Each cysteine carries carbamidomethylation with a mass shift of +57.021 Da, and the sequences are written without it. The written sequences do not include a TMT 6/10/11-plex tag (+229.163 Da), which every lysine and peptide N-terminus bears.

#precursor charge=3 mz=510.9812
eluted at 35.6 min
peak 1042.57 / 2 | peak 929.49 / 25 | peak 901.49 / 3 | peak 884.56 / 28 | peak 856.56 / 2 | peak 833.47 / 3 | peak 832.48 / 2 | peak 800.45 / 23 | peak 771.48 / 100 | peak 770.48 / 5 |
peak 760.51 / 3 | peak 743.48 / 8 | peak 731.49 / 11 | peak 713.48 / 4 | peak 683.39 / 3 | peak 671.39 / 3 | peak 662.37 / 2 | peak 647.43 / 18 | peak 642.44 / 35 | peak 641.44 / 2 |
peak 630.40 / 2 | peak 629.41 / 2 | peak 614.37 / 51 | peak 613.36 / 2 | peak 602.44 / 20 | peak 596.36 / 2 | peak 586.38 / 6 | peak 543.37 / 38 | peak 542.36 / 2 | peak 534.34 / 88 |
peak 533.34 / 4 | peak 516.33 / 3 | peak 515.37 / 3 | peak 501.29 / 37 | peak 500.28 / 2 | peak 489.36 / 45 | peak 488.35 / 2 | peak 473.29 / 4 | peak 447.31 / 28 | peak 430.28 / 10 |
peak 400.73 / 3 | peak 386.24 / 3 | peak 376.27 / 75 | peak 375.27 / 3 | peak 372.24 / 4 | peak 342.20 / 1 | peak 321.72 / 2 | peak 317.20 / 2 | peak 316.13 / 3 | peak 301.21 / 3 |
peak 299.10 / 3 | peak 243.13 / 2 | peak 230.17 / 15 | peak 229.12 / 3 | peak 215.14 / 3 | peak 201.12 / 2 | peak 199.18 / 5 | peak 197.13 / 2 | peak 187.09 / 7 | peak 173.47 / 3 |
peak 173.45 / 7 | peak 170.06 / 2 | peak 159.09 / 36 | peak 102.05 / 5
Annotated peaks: imm. E = 102.05, imm. W = 159.09, int(EL-CO) = 215.14, whole tag = 230.17, int(EL) = 243.13, b1+ = 301.21, int(WE) = 316.13, b2+ = 372.24, y1+ = 376.27, a3+ = 473.29, y2+ = 489.36, b3+ = 501.29, a4+ = 586.38, b4-H2O+ = 596.36, y3+ = 602.44, b4+ = 614.37, y4-H2O+ = 713.48, y4+ = 731.49, b5+ = 800.45, a6+ = 901.49, b6+ = 929.49, b7+ = 1042.57
Best hit: AAELWELLK
Confidence: 99%
Mods: only the fixed ones
Formula: C67[13C]8H121N13[15N]2O18
Monoisotopic mass: 1529.9223 Da
Measured neutral mass: 1529.922 Da
Specificity: one end was not made by the enzyme

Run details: Derived from Arabidopsis thaliana. Conditions of this sample: material: seedling. Enzyme: trypsin. The measurements used Q Exactive as the mass spectrometer and HCD for fragmentation.